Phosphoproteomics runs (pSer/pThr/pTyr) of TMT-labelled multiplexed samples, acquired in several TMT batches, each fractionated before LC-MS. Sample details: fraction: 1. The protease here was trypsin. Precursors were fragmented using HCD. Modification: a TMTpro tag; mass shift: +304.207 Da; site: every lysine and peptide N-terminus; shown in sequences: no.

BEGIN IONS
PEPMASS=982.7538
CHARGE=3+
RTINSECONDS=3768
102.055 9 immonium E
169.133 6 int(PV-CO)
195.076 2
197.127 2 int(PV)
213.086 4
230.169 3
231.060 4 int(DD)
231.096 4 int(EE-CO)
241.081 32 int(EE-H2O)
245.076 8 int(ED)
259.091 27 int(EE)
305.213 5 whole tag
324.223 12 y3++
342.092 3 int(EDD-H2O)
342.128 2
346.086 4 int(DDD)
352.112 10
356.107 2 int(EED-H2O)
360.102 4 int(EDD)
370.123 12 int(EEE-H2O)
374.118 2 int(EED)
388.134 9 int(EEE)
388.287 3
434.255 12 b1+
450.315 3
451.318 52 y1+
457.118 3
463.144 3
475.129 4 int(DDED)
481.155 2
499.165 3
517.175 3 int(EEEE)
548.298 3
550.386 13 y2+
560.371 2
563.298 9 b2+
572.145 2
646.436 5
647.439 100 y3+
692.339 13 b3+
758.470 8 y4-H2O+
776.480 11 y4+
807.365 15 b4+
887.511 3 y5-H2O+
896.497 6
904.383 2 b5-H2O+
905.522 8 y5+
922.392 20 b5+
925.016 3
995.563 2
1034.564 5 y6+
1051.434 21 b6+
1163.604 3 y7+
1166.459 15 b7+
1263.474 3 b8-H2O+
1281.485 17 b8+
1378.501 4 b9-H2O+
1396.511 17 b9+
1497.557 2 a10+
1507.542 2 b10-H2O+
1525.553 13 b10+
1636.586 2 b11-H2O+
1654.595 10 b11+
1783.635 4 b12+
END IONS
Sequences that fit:
1. EEEDDEDDDEEEEEEEPVK 0.99
PTMs: only the fixed ones; Chemical formula: C107[13C]14H182N22[15N]4O58; Calculated mass: 2945.2442 Da; Precursor error: -1.6 ppm; Explained intensity: 90%; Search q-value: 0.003; Neutral mass: 2945.240 Da; Residues whose order the peaks leave open: none